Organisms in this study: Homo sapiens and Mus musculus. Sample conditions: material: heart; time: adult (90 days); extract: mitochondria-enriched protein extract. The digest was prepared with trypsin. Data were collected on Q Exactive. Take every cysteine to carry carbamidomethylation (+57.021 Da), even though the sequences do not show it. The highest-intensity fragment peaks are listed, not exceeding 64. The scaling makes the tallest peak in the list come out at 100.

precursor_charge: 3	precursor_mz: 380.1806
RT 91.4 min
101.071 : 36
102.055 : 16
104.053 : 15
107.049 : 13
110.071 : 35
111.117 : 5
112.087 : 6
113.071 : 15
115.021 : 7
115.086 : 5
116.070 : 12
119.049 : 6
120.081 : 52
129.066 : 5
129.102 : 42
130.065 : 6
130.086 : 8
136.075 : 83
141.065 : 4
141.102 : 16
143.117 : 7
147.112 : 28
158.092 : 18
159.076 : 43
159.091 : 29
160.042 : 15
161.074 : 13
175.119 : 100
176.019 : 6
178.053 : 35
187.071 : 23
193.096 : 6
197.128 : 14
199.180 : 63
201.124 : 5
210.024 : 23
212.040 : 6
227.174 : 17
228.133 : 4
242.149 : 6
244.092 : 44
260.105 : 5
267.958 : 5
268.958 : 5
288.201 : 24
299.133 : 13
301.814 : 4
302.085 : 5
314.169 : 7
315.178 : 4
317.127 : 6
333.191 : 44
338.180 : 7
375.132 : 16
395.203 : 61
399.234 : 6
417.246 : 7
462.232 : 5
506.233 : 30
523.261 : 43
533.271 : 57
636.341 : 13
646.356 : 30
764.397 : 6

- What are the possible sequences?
  * DAGMQLQGYR, probability 0.99

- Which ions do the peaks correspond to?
  175.119: y1; 136.075: imm(Y); 395.203: y3; 244.092: b3; 159.076: a2; 523.261: y4; 101.071: imm(Q); 506.233: y4-NH3; 187.071: b2; 158.092: y1-NH3; 375.132: b4; 104.053: imm(M); 636.341: y5; 338.180: y2; 112.087: imm(R-NH3); 764.397: y6; 317.127: int(GMQ); 462.232: int(LQGY); 260.105: int(AGM)

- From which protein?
  Aspartate aminotransferase, mitochondrial (GOT2, P00505, Homo sapiens), residues 171 to 180 (not unique: other genes encoding it, 1).

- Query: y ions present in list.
  y1, y2, y3, y4, y5 and y6.